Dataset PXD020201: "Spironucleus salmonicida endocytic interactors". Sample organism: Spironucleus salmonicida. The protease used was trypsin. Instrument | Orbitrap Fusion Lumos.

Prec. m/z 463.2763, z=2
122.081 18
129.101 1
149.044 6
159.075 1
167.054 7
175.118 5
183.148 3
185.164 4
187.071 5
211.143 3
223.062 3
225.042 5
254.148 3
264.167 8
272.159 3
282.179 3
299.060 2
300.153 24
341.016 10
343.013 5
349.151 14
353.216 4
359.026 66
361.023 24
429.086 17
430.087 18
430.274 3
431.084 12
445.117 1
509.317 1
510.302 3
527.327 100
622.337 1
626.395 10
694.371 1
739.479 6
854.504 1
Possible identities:
1. ADLVPLAAR [0.99]
Molecular formula: C41H72N12O12
Precursor mass error: -1.3 ppm
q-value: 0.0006
Species: Spironucleus salmonicida
Order taken from the database: L6-A8
What each peak is: [(175.118, "y(1)"), (430.274, "y(4)"), (527.327, "y(5)"), (264.167, "y(5)²⁺"), (626.395, "y(6)"), (739.479, "y(7)"), (854.504, "y(8)"), (187.071, "b(2)"), (300.153, "b(3)"), (510.302, "y(5)-NH3"), (159.075, "a(2)"), (272.159, "a(3)"), (183.148, "internal PL-CO"), (211.143, "internal PL"), (282.179, "internal PLA"), (353.216, "internal PLAA")]